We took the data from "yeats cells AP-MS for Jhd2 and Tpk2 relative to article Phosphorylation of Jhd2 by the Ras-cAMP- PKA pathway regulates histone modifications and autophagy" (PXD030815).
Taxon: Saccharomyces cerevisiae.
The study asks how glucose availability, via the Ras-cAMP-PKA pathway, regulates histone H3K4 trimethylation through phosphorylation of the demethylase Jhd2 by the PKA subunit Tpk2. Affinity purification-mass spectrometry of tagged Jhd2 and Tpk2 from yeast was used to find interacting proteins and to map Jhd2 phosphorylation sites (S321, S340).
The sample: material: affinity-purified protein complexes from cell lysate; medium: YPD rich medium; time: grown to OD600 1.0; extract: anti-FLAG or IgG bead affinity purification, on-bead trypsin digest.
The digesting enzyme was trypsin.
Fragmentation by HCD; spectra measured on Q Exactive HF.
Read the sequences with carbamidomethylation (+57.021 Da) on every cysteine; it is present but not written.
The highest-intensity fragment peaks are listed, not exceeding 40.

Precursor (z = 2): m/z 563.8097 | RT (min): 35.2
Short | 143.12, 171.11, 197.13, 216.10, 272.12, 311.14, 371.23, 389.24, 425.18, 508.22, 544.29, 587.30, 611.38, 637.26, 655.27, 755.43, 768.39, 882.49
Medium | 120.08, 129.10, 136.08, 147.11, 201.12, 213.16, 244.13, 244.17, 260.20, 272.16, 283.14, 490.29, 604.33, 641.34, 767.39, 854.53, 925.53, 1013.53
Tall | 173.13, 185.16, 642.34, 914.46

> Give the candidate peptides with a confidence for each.
IVFYNTELK
Match probability: 0.99
Runners-up: none in contention

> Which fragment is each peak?
y1 (147.11), y2 (260.20), y3 (389.24), y4 (490.29), y5 (604.33), y6 (767.39), y7 (914.46), y8 (1013.53), b2 (213.16), y1-H2O (129.10), y3-H2O (371.23), y5-NH3 (587.30), a2 (185.16), internal-NT (216.10), internal-FY-CO (283.14), internal-FY (311.14), internal-FYN (425.18), imm F (120.08), imm Y (136.08)